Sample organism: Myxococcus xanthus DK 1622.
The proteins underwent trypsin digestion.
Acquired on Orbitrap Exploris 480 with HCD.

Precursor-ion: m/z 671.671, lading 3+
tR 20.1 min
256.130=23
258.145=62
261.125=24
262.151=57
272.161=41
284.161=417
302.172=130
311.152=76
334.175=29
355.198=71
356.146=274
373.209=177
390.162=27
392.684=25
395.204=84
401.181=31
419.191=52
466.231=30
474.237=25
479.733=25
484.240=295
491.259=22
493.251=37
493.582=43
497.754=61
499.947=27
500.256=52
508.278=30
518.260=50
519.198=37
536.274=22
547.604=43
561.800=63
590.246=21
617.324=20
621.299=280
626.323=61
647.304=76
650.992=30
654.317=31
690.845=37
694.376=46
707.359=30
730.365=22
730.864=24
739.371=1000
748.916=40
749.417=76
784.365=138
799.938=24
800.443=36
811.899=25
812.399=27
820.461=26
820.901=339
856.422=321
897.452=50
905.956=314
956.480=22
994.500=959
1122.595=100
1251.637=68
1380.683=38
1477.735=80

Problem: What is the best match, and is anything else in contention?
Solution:
1) TTVAYPEEKPIYPEGYR (very high, 99%)

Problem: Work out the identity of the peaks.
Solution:
- internal EK, 258.15
- internal YP, 261.13
- internal TVA, 272.16
- b(3)-H2O, 284.16
- b(3), 302.17
- y(5)^2, 311.15
- internal VAY, 334.18
- b(4)-H2O, 355.20
- internal PEE, 356.15
- b(4), 373.21
- y(6)^2, 392.68
- y(3), 395.20
- internal PEEK, 484.24
- y(8)^2, 497.75
- a(5), 508.28
- b(5)-H2O, 518.26
- b(5), 536.27
- y(9)^2, 561.80
- y(5), 621.30
- y(10)^2, 626.32
- y(11)^2, 690.85
- internal PEEKPI, 694.38
- y(12)-H2O^2, 730.37
- y(12)-NH3^2, 730.86
- y(12)^2, 739.37
- y(6), 784.37
- y(13)-H2O^2, 811.90
- y(13)-H2O^2+i, 812.40
- y(13)^2, 820.90
- y(14)^2, 856.42
- y(7), 897.45
- y(15)^2, 905.96
- y(16)^2, 956.48
- y(8), 994.50
- y(9), 1122.60
- y(10), 1251.64
- y(11), 1380.68
- y(12), 1477.74

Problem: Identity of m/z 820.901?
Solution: The peak at m/z 820.901 belongs to y(13)^2, i.e. the last 13 residues (YPEEKPIYPEGYR), charge 2+.